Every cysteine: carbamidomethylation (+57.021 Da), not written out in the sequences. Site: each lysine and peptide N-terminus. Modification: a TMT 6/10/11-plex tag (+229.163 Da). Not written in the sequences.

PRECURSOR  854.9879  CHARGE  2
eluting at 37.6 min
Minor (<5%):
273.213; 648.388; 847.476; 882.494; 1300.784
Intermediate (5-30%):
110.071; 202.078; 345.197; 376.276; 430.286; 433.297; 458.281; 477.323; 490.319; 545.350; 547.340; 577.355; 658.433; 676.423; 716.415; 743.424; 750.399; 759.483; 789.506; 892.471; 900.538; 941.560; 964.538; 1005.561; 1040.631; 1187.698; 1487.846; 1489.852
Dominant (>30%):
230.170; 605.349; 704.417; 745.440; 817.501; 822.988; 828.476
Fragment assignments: 376.276 y1; 433.297 y2; 490.319 y3; 547.340 y4; 648.388 y5; 745.440 y6; 892.471 y7; 1005.561 y8; 345.197 b1; 458.281 b2; 605.349 b3; 704.417 b4; 817.501 b5; 964.538 b6; 828.476 y7-CH4SO; 941.560 y8-CH4SO; 1040.631 y9-CH4SO; 1187.698 y10-CH4SO; 1300.784 y11-CH4SO; 900.538 b6-CH4SO; 430.286 a2; 577.355 a3; 676.423 a4; 789.506 a5; 822.988 precursor-CH4SO++; 230.170 whole tag
Best candidate: DIFVLM[Oxidation]PTGGGK
ID confidence: firm
Close rivals: none in contention
Chemical formula: C72[13C]8H131N15[15N]2O21S
Mass error: -1.3 ppm
Explained intensity: 86%
Order taken from the database: none

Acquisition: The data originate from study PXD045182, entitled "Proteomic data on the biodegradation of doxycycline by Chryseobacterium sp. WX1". Sample source (organism): Chryseobacterium sp. P567. The sample: strain: WX1; material: cells; time: 24 h; medium: doxycycline degradation medium. Proteins were proteolysed with trypsin. The fragmentation method was HCD, and the measurements were made on Orbitrap Exploris 480.